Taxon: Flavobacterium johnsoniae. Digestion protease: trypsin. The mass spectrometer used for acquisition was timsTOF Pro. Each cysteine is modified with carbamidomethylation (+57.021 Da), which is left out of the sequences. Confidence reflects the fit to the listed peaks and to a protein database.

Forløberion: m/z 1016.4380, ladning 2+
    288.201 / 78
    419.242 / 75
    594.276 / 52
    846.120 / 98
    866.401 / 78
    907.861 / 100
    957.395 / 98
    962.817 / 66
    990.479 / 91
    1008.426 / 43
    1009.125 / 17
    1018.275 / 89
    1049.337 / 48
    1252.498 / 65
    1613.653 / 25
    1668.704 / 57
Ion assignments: y2 +IR at 288.201, y3 +M at 419.242, y10 at 1252.498, b5 at 594.276, b8 +WNN at 1008.426, y14-NH3++ at 907.861, y15-NH3++ at 957.395
ID: TVYTEWNNCDSDQMIR [90%]
Modified residues: only the fixed ones | Theoretical neutral mass: 2030.8462 Da | Mass error: +7.5 ppm | Protein: Uncharacterized protein (SAMN05444388_102209, A0A1M5IQB6) | Taxon: Flavobacterium johnsoniae | Precursor neutral mass: 2030.861 Da | Order taken from the database: T1-E5, C9-Q13, I15-R16